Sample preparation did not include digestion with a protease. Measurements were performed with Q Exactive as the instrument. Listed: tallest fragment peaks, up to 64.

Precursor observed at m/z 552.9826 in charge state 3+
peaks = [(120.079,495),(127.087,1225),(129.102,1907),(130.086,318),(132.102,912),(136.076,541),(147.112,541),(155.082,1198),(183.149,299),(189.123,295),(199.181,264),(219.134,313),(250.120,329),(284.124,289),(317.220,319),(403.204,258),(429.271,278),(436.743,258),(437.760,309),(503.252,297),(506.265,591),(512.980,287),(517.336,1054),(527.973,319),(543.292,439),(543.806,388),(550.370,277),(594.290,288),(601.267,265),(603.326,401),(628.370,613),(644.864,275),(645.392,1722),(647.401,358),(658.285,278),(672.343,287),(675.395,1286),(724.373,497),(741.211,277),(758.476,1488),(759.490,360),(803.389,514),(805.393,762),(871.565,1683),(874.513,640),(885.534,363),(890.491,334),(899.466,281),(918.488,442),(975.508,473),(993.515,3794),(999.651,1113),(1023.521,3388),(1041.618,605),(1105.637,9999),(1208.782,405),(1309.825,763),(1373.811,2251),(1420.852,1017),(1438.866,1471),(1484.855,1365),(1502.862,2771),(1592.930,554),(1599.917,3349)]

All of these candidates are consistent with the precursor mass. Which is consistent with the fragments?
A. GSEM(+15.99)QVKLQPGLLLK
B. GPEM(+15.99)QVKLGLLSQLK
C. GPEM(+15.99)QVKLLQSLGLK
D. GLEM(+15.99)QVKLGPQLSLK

C

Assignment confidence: 0.99
Annotation:
127.087 a2
129.102 y1-H2O
130.086 y1-NH3
147.112 y1
155.082 b2
284.124 b3
317.220 y3
517.336 y5
594.290 b6-CH4SO
601.267 int(PEM(+15.99)QV)
628.370 y6-NH3
645.392 y6
658.285 b6
758.476 y7
871.565 y8
899.466 b8
999.651 y9
1208.782 y11-H2O
1309.825 y12-CH4SO
1373.811 y12
1438.866 y13-CH4SO
1484.855 y13-H2O
1502.862 y13
1599.917 y14